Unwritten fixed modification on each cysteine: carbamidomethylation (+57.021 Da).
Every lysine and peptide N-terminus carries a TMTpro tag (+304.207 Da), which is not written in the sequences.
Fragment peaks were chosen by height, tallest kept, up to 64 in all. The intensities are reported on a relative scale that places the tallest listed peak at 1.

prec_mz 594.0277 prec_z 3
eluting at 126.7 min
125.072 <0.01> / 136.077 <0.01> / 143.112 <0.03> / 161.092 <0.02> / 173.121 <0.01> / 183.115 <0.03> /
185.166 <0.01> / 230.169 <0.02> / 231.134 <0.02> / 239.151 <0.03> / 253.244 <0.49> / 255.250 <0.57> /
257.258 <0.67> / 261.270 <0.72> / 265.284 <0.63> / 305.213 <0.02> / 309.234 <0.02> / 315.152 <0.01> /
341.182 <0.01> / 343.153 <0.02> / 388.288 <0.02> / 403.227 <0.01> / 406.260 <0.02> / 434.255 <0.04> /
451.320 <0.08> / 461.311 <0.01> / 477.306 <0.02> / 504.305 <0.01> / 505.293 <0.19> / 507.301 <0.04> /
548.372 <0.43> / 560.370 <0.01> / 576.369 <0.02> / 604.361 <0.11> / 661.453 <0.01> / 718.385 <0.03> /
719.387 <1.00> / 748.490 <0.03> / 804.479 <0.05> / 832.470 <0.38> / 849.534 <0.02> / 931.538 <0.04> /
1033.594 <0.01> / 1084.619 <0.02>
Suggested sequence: EAVDLVTSLPK (0.99)
Modifications: only the fixed ones; Chemical formula: C68[13C]14H140N14[15N]4O24; Theoretical neutral mass: 1779.0639 Da; Precursor error: -1.5 ppm; Bond coverage: 10 of 10; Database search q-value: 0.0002; Measured neutral mass: 1779.061 Da; Residues whose order the peaks leave open: none
Assigned peaks:
125.072 <0.01> "unknown" / 136.077 <0.01> "unknown" / 143.112 <0.03> "unknown" / 161.092 <0.02> "unknown" / 173.121 <0.01> "unknown" / 183.115 <0.03> "unknown" /
185.166 <0.01> "unknown" / 230.169 <0.02> "unknown" / 231.134 <0.02> "unknown" / 239.151 <0.03> "unknown" / 253.244 <0.49> "unknown" / 255.250 <0.57> "unknown" /
257.258 <0.67> "unknown" / 261.270 <0.72> "unknown" / 265.284 <0.63> "unknown" / 305.213 <0.02> "tag ion" / 309.234 <0.02> "unknown" / 315.152 <0.01> "unknown" /
341.182 <0.01> "unknown" / 343.153 <0.02> "unknown" / 388.288 <0.02> "unknown" / 403.227 <0.01> "unknown" / 406.260 <0.02> "a(1)" / 434.255 <0.04> "b(1)" /
451.320 <0.08> "y(1)" / 461.311 <0.01> "unknown" / 477.306 <0.02> "unknown" / 504.305 <0.01> "unknown" / 505.293 <0.19> "b(2)" / 507.301 <0.04> "unknown" /
548.372 <0.43> "y(2)" / 560.370 <0.01> "unknown" / 576.369 <0.02> "a(3)" / 604.361 <0.11> "b(3)" / 661.453 <0.01> "y(3)" / 718.385 <0.03> "unknown" /
719.387 <1.00> "b(4)" / 748.490 <0.03> "y(4)" / 804.479 <0.05> "a(5)" / 832.470 <0.38> "b(5)" / 849.534 <0.02> "y(5)" / 931.538 <0.04> "b(6)" /
1033.594 <0.01> "unknown" / 1084.619 <0.02> "unknown"

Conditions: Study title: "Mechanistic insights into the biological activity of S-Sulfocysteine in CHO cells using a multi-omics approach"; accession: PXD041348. Material from Cricetulus griseus was analysed. Sample conditions: run type: fraction series; strain: CHO-K1 GS; material: cells; extract: tryptic peptides, high pH reversed-phase fraction; fraction: fraction 3. Proteins were proteolysed with trypsin. Mass spectrometer: timsTOF Pro.